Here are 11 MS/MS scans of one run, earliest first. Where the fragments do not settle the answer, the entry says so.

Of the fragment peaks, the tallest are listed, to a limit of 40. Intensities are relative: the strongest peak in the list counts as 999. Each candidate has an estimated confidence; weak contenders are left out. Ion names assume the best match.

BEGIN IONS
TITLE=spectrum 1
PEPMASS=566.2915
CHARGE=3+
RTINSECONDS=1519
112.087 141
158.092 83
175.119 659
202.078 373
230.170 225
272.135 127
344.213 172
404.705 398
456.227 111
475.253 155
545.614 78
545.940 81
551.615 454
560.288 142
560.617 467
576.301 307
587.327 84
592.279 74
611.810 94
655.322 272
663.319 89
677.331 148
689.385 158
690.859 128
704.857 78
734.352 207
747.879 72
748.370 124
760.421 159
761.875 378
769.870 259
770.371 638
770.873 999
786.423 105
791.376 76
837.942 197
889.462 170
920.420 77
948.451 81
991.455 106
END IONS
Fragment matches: 112.09 [imm. R-NH3]; 158.09 [y1-NH3]; 175.12 [y1]; 230.17 [intact tag]; 272.14 [y2-NH3]; 344.21 [b1]; 475.25 [b2]; 560.29 [precursor-H2O³⁺]; 560.62 [precursor-NH3³⁺]; 576.30 [b3]; 587.33 [y5]; 611.81 [y11²⁺]; 677.33 [y12²⁺]; 689.39 [b4]; 760.42 [b5]; 786.42 [y7]; 920.42 [y8-NH3]; 991.46 [y9-NH3]
Candidate: (tmt)-NMTIAEQAAQVNR, carrying a sodium ion in place of a proton (+21.982 Da) at an undetermined site
Confidence: probable

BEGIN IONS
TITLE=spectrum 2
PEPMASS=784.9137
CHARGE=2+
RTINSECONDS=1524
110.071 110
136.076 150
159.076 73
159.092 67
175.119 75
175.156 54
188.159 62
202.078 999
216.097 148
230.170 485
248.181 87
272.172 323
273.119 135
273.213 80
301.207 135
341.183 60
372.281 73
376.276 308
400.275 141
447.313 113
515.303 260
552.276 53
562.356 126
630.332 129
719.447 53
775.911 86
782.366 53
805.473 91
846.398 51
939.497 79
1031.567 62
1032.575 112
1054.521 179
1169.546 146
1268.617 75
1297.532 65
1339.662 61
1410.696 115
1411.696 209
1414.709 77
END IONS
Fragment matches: 230.17 [intact tag]; 273.21 [a1]; 301.21 [b1]; 372.28 [a2]; 376.28 [y1]; 400.28 [b2]; 447.31 [y2]; 515.30 [b3]; 630.33 [b4]; 775.91 [precursor-H2O²⁺]; 846.40 [b6]; 939.50 [y6]; 1054.52 [y7]; 1169.55 [y8]; 1268.62 [y9]
Candidate: (tmt)-AVN(deam)DESFEAK(tmt)
Confidence: secure

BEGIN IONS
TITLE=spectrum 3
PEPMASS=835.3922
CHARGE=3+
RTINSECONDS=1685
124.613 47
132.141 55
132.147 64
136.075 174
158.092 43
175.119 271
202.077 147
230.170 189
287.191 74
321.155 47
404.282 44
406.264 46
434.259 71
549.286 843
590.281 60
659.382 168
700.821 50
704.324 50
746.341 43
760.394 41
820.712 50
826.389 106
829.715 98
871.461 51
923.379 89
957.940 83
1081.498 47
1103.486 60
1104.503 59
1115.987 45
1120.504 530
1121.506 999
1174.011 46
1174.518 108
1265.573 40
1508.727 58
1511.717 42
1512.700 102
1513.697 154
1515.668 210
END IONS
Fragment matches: 136.08 [imm. Y]; 158.09 [y1-NH3]; 175.12 [y1]; 230.17 [intact tag]; 590.28 [b3]; 659.38 [y6]; 700.82 [y12²⁺]; 704.32 [b4]; 829.72 [precursor-NH3³⁺]; 957.94 [y17²⁺]; 1104.50 [b8]
Candidate: (tmt)-NMDNVTAEYTENPDGTVQVR plus a sodium ion in place of a proton (+21.982 Da), site not determined
Confidence: uncertain

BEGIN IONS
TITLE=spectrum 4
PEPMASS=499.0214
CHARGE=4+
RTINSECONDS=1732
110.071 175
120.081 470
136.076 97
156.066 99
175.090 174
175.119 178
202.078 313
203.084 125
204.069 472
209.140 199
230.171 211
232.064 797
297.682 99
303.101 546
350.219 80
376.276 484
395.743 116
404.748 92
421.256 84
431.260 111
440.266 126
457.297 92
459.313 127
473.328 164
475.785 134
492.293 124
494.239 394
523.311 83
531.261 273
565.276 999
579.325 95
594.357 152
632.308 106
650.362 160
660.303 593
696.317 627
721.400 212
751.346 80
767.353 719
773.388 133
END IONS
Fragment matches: 110.07 [imm. H]; 120.08 [imm. F]; 230.17 [intact tag]; 297.68 [b3²⁺]; 376.28 [y1]; 395.74 [b5-H2O²⁺]; 404.75 [b5²⁺]; 431.26 [b6-H2O²⁺]; 440.27 [b6²⁺]; 457.30 [b2]; 459.31 [y2-CH4SO]; 475.79 [b7²⁺]; 523.31 [y2]; 594.36 [b3]
Candidate: (tmt)-INHLTAAEENFM(ox)K(tmt) as its M+1 isotope
Confidence: secure

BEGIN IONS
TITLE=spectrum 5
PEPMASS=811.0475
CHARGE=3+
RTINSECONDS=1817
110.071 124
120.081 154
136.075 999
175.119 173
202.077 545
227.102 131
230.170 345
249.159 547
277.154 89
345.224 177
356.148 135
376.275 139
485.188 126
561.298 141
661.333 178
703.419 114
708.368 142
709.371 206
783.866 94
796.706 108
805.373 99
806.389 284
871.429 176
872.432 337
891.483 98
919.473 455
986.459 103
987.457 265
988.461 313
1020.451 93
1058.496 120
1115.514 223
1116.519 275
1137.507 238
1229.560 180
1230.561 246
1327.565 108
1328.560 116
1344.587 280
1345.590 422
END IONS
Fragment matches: no ion series assigned
Candidate: unassigned

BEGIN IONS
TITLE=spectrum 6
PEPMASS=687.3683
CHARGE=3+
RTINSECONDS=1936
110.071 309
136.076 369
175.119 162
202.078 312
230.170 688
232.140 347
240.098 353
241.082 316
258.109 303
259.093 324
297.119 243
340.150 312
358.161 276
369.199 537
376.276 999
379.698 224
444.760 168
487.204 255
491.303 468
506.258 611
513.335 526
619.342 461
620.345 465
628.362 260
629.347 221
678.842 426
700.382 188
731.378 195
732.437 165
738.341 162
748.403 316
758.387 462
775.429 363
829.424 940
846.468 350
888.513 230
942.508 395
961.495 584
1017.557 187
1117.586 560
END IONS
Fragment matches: 230.17 [intact tag]; 376.28 [y1]; 491.30 [y2]; 620.35 [y3]; 629.35 [b4]; 731.38 [y4-NH3]; 748.40 [y4]; 758.39 [b5]; 829.42 [b6]; 942.51 [b7]
Candidate: (tmt)-VDANEAIQ(deam)QIQEN(deam)K(tmt)
Confidence: uncertain
Runners-up: (tmt)-VDANEAIQQ(deam)IQEN(deam)K(tmt) - uncertain

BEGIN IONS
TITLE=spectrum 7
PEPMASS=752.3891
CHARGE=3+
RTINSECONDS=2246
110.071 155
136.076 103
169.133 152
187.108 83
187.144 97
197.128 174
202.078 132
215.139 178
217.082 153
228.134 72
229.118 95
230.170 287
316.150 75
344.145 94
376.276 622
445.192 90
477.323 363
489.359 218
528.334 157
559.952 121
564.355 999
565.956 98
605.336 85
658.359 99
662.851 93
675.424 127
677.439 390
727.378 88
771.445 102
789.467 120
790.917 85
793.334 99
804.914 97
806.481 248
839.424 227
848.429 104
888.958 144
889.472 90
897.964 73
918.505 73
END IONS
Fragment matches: 136.08 [imm. Y]; 187.14 [IT-CO internal]; 197.13 [IT-H2O internal]; 215.14 [IT internal]; 217.08 [b2]; 228.13 [VQ internal]; 229.12 [LD internal]; 230.17 [intact tag]; 316.15 [b3]; 344.15 [LDD internal]; 376.28 [y1]; 445.19 [TLDD internal]; 477.32 [y2]; 564.36 [y3]; 677.44 [y4]; 793.33 [b7]; 806.48 [y5]; 897.96 [y14-NH3²⁺]
Candidate: TDVQGYEITLDDVEISTK(tmt)
Confidence: probable

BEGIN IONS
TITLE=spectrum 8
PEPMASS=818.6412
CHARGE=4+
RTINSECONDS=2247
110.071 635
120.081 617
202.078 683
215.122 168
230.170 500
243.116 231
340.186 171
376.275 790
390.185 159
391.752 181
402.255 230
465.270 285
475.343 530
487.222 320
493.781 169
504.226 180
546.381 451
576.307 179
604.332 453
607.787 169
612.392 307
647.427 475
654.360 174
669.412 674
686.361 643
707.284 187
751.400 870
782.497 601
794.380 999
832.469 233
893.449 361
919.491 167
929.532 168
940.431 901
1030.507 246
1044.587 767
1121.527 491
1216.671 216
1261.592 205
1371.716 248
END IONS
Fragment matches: 110.07 [imm. H]; 120.08 [imm. F]; 230.17 [intact tag]; 487.22 [y14³⁺]; 576.31 [y6]; 604.33 [b3]; 751.40 [b4]; 794.38 [y8]; 893.45 [y9]; 919.49 [b6]; 1030.51 [y10]
Candidate: (tmt)-TLC(cam)FPASADSIPTSLGQEDHVSMGSISGR plus a sodium ion in place of a proton (+21.982 Da), site not determined
Confidence: uncertain

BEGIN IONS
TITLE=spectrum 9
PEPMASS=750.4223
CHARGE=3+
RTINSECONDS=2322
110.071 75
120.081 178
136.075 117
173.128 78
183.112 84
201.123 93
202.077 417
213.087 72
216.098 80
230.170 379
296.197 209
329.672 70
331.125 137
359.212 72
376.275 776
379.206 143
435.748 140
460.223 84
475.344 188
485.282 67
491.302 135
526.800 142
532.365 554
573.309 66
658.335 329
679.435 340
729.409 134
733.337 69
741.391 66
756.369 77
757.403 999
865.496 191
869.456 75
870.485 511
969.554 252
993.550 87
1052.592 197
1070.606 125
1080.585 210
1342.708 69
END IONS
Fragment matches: 120.08 [imm. F]; 173.13 [VT-CO internal]; 183.11 [VT-H2O internal]; 201.12 [VT internal]; 216.10 [SQ internal]; 230.17 [intact tag]; 331.13 [SQN(deam) internal]; 376.28 [y1]; 475.34 [y2]; 532.37 [y3]; 658.34 [b5]; 679.44 [y4]; 729.41 [a6]; 757.40 [b6]; 865.50 [y6]; 870.49 [b7]; 969.55 [b8]; 993.55 [y7]; 1052.59 [b9-H2O]; 1070.61 [b9]; 1080.59 [y8]
Candidate: (tmt)-AEGNGVIVTVSQN(deam)AFGVK(tmt)
Confidence: probable

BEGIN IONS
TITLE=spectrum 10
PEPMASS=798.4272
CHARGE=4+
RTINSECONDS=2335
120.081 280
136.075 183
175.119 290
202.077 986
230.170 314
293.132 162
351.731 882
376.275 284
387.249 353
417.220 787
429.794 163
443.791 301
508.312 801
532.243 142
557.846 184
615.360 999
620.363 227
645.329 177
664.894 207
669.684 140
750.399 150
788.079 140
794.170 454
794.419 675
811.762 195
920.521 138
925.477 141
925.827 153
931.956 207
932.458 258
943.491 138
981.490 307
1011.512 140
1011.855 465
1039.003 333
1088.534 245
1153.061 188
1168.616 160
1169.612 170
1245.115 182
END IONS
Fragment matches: no ion series assigned
Candidate: not identified

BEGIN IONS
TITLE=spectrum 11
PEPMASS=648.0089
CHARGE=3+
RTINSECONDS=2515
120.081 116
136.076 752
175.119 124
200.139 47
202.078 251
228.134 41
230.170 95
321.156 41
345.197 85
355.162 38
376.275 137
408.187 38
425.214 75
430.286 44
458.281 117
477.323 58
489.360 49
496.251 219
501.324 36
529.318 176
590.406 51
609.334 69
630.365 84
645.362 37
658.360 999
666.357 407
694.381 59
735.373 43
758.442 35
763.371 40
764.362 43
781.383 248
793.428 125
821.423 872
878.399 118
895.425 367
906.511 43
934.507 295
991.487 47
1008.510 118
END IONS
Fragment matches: 136.08 [imm. Y]; 175.12 [y1]; 200.14 [LN-CO internal]; 228.13 [LN internal]; 230.17 [intact tag]; 321.16 [y2-NH3]; 345.20 [b1]; 408.19 [y3-NH3]; 425.21 [y3]; 430.29 [a2]; 458.28 [b2]; 496.25 [y4]; 501.32 [a3]; 529.32 [b3]; 609.33 [y5]; 630.37 [a4]; 658.36 [b4]; 666.36 [y6]; 763.37 [y7-H2O]; 764.36 [y7-NH3]; 781.38 [y7]; 793.43 [a5]; 821.42 [b5]; 878.40 [y8-NH3]; 895.43 [y8]; 906.51 [a6]; 934.51 [b6]; 991.49 [y9-NH3]; 1008.51 [y9]
Candidate: (tmt)-DIAEYLLNN(deam)GIASYR
Confidence: secure

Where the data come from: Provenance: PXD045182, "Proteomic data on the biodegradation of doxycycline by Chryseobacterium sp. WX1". Derived from Chryseobacterium sp. P567. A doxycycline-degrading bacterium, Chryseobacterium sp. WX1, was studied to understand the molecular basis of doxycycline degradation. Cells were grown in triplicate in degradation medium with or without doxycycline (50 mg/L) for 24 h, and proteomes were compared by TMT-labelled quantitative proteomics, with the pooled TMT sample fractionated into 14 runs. Sample conditions: strain: WX1; material: cells; time: 24 h; medium: doxycycline degradation medium. Enzymatic digestion was performed using trypsin. The instrument in this experiment was Orbitrap Exploris 480; ions were fragmented by HCD.